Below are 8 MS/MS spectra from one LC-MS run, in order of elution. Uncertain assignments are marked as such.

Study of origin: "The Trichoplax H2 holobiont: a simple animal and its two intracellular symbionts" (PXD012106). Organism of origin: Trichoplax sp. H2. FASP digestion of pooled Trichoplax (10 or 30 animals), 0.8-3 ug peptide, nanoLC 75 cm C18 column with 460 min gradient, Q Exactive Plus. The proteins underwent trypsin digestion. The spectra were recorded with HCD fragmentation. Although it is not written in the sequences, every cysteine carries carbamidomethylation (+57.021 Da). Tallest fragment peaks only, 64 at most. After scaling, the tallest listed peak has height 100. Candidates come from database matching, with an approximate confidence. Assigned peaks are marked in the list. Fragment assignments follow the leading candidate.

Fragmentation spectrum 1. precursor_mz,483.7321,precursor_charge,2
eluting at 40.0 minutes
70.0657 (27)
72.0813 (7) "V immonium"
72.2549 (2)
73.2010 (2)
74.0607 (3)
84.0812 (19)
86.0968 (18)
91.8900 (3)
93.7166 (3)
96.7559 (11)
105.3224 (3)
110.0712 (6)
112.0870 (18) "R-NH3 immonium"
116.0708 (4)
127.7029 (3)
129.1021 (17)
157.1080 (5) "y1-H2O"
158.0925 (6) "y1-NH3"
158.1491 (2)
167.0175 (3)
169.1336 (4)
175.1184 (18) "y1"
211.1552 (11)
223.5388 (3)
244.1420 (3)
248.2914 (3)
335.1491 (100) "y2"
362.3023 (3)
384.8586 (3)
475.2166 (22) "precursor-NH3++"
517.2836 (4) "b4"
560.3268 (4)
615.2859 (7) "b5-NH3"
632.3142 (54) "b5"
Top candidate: RVFNDCR
Posterior probability: 0.45

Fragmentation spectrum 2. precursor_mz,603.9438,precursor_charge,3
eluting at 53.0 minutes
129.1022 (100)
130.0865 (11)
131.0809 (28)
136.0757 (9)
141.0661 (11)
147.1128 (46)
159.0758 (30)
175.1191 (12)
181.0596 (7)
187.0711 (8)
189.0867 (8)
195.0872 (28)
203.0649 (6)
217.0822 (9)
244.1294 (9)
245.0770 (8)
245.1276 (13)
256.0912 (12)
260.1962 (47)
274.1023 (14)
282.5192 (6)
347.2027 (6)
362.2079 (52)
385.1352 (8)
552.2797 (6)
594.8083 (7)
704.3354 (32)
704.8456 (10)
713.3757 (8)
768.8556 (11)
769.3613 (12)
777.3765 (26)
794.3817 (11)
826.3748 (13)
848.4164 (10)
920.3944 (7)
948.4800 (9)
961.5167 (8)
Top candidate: not identified

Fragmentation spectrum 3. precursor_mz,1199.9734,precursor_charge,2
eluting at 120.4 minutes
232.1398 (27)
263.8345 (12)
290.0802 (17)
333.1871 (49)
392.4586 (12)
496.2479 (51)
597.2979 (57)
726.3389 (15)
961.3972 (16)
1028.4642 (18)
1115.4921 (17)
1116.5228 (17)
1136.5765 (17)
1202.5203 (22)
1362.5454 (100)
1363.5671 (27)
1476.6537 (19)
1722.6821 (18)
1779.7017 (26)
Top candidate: unidentified

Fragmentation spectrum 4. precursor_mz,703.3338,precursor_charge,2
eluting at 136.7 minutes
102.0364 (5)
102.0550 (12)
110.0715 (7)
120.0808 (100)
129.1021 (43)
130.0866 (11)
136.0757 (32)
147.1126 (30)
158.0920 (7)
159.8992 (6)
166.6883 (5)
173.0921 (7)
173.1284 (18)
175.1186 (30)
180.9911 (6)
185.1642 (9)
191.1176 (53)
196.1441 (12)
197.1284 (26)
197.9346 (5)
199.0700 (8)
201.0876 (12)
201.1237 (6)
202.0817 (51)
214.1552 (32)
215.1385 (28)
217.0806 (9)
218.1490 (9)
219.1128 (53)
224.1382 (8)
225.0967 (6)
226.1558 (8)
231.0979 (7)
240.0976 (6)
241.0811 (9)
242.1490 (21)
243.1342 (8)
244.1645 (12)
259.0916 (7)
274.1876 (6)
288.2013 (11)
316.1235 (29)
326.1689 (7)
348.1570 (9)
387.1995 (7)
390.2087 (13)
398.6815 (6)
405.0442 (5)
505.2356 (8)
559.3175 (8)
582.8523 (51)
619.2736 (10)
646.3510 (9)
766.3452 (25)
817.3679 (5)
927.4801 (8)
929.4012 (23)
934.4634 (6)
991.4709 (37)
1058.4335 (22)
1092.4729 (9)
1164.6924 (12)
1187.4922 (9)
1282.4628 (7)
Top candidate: none found

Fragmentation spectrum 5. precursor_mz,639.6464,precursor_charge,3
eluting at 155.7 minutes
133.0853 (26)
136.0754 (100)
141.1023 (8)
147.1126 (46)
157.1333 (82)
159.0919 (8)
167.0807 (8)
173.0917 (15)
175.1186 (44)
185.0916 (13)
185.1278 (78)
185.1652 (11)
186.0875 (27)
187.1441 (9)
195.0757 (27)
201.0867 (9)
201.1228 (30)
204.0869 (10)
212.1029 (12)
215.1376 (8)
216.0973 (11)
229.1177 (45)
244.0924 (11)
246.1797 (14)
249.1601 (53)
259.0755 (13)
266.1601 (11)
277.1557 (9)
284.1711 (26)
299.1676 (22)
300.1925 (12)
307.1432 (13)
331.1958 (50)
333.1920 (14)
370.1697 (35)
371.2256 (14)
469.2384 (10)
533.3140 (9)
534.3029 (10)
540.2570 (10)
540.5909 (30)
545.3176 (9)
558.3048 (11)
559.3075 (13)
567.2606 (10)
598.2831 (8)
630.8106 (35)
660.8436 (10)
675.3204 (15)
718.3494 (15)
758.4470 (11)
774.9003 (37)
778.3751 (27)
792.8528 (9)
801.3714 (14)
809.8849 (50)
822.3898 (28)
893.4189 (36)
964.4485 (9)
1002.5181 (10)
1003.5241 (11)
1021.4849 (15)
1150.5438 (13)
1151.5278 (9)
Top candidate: none found

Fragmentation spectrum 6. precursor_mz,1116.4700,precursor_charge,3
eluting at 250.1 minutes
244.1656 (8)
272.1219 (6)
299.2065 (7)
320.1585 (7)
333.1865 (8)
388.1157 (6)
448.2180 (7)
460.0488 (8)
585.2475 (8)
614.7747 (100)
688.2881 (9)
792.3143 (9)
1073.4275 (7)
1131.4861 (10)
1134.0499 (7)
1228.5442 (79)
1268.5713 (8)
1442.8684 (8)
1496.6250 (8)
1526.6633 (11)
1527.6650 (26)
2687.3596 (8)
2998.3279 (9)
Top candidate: none found

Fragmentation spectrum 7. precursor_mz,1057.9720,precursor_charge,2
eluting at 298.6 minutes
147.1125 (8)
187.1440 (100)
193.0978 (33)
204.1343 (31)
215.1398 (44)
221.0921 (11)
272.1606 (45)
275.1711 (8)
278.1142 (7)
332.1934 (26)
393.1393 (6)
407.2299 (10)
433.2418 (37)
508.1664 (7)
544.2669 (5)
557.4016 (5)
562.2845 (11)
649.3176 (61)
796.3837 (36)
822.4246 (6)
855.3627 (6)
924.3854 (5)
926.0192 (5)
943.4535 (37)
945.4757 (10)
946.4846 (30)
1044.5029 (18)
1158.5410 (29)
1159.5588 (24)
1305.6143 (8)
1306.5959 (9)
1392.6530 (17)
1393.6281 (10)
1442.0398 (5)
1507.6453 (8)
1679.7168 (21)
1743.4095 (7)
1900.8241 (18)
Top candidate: no reliable match

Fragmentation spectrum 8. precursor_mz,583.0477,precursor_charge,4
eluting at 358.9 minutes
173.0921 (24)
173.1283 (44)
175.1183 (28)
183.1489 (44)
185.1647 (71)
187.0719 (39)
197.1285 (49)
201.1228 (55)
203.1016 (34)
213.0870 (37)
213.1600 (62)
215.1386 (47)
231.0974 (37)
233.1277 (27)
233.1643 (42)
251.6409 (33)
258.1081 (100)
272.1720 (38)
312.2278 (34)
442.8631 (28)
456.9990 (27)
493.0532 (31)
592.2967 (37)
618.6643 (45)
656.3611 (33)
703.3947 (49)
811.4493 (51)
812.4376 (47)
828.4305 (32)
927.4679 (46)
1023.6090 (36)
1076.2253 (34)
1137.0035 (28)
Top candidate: unidentified